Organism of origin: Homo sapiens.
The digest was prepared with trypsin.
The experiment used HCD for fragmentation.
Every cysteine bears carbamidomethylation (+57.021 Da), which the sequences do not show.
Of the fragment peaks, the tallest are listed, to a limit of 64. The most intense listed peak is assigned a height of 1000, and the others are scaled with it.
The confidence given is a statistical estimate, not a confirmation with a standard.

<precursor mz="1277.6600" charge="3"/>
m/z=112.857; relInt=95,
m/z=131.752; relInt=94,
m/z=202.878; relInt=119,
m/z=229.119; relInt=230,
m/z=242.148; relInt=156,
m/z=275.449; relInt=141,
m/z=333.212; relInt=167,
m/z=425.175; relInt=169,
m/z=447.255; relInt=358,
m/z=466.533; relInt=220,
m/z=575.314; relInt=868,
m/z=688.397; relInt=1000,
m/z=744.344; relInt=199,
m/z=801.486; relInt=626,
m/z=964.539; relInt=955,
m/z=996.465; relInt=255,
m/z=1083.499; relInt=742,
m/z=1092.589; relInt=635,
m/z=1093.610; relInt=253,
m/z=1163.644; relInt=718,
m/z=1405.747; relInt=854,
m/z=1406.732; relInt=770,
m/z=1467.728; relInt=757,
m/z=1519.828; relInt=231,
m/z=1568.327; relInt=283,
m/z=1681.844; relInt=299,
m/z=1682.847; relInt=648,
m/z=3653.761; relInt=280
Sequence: IDEPLEGSEDRIITITGTQDQIQNAQYLLQNSVK via the M+1 peak
Conf.: very likely
PTMs: none; Molecular formula: C164H269N45O60; Theoretical neutral mass: 3828.9381 Da; Intensity explained: 68%; Bonds covered: 12 of 33; Taxon: Homo sapiens; Observed mass: 3829.958 Da (M+1 peak)
Peak assignments: 333.212: y3 | 447.255: y4 | 575.314: y5 | 688.397: y6 | 801.486: y7 | 964.539: y8 | 1092.589: y9 | 1163.644: y10 | 1405.747: y12 | 229.119: b2 | 1467.728: b13 | 1681.844: b15 | 242.148: internal-QI | 1682.847: b15 isotope